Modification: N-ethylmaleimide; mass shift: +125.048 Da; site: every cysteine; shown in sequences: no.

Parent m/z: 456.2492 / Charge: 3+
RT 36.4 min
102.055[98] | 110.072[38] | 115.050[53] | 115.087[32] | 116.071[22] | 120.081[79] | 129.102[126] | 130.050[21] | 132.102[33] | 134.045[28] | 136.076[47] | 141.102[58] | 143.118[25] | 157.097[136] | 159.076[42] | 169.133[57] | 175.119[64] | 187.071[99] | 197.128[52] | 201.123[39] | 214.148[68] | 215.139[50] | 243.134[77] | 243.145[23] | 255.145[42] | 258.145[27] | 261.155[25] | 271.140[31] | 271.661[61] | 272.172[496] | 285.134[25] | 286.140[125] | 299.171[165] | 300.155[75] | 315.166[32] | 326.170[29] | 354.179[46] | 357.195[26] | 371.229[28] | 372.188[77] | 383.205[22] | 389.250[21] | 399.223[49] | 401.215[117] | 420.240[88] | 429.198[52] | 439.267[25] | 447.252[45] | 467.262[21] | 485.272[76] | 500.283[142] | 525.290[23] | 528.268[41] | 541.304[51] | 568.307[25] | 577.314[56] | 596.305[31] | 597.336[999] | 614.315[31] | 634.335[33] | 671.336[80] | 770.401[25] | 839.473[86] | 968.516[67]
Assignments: 175.12 y1 +R | 272.17 y2 +P | 401.22 y3 +E | 500.28 y4 +V | 597.34 y5 +P | 299.17 y5 2+ | 839.47 y6 +K[GG] | 420.24 y6 2+ | 968.52 y7 +E | 541.30 y8 2+ +L | 634.34 y10 2+ +GE | 157.10 b2 +VG | 286.14 b3 +E | 399.22 b4 +L | 528.27 b5 +E | 770.40 b6 +K[GG] | 255.15 y2-NH3 | 383.21 y3-H2O | 129.10 a2 | 258.15 a3 | 371.23 a4 | 159.08 GE-CO internal | 169.13 PV-CO internal | 187.07 GE internal | 197.13 PV internal | 215.14 EL-CO internal | 243.13 EL internal | 300.16 GEL internal | 326.17 PVE internal | 354.18 EK[GG]-H2O internal | 372.19 EK[GG] internal | 429.20 GELE internal | 439.27 K[GG]PV internal | 467.26 LEK[GG]-H2O internal | 485.27 LEK[GG] internal | 568.31 EK[GG]PV internal | 614.32 ELEK[GG] internal | 102.06 imm(E)
Top hit: VGELEK[GG]PVEPR - very high
Monoisotopic mass: 1365.7252 Da
Precursor mass error: +0.4 ppm
Share of listed intensity explained: 79%
Source protein: Nose resistant-to-fluoxetine protein N-terminal domain-containing protein (oac-20, O45470)
Organism: Caenorhabditis elegans
Residues whose order the peaks leave open: none

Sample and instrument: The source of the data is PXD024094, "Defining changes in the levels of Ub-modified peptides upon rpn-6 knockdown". Species sampled: Caenorhabditis elegans. Experimental condition: material: whole worms; genotype: wild type; time: day 5 of adulthood; extract: diGly (K-ε-GG) peptide enrichment; treatment: rpn-6 RNAi. Cleaved with trypsin. Instrument = Q Exactive HF; fragmentation = HCD.